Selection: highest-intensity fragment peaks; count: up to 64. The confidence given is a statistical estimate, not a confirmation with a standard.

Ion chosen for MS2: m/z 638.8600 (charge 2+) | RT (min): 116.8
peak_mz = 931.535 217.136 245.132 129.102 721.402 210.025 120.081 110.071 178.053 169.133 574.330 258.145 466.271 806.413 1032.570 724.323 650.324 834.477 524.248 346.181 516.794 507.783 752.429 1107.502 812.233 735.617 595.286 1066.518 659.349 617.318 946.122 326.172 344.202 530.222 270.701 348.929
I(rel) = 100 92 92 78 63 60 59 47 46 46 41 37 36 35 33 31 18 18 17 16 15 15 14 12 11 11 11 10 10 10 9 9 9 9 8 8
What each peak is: 120.081 (imm. F), 217.136 (a2), 245.132 (b2), 346.181 (b3), 466.271 (y8++), 507.783 (y9-H2O++), 516.794 (y9++), 574.330 (y5), 721.402 (y6), 834.477 (y7), 931.535 (y8), 1032.570 (y9)
Top hit: IMTPLFSQIAR [almost certain, 99%]
Modified residues: none
Elemental formula: C58H97N15O15S
Monoisotopic mass: 1275.7009 Da
Bond coverage: 5 of 10
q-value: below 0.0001
Protein match: Serine/threonine protein phosphatase 2A regulatory subunit (pptr-2, A9UJN4)
Organism: Caenorhabditis elegans

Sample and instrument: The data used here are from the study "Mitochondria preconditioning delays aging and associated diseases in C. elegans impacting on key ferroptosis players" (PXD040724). Sample source (organism): Caenorhabditis elegans. Recorded for this sample: material: whole worms; extract: tryptic digest of worm lysate. The digest was prepared with trypsin. MS instrument: Q Exactive.